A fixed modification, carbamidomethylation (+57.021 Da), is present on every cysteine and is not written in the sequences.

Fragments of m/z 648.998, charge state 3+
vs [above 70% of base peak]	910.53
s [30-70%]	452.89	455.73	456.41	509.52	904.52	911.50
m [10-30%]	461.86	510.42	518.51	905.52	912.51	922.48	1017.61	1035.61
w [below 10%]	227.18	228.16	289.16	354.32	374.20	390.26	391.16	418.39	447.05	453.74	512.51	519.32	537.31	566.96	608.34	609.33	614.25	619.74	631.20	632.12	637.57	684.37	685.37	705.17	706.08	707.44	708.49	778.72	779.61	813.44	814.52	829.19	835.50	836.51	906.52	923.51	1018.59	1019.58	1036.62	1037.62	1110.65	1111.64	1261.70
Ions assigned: 289.16 y2 | 390.26 y3 | 537.31 y4 | 684.37 y5 | 813.44 y6 | 910.53 y7 | 455.73 y7++ | 512.51 y8++ | 1110.65 y9 | 608.34 b5 | 707.44 b6 | 835.50 b7 | 418.39 b7++ | 922.48 b8 | 461.86 b8++ | 1035.61 b9 | 518.51 b9++ | 1261.70 b11 | 705.17 b12++ | 778.72 b13++ | 829.19 b14++ | 904.52 b8-H2O | 452.89 b8-H2O++ | 1017.61 b9-H2O | 509.52 b9-H2O++ | 391.16 y3 isotope | 609.33 b5 isotope | 685.37 y5 isotope | 708.49 b6 isotope | 814.52 y6 isotope | 836.51 b7 isotope | 905.52 b8-H2O isotope | 911.50 y7 isotope | 923.51 b8 isotope | 1018.59 b9-H2O isotope | 1036.62 b9 isotope | 1111.64 y9 isotope
Sequence: IHS(+27.99)IEVQSLPEFFTNR
Chance of being right: 50%
Runners-up: (+27.99)-IHSIEVQSLPEFFTNR 30%
The doubt is over which residue is modified.

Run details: Species of origin: Saccharomyces cerevisiae. Experimental condition: material: Snf2-GFP affinity purification; extract: GFP nanobody pull-down, in-gel trypsin digest. For digestion, trypsin was used. Spectrometer: Orbitrap Fusion. MS2 resolution: low (0.5 m/z tolerance).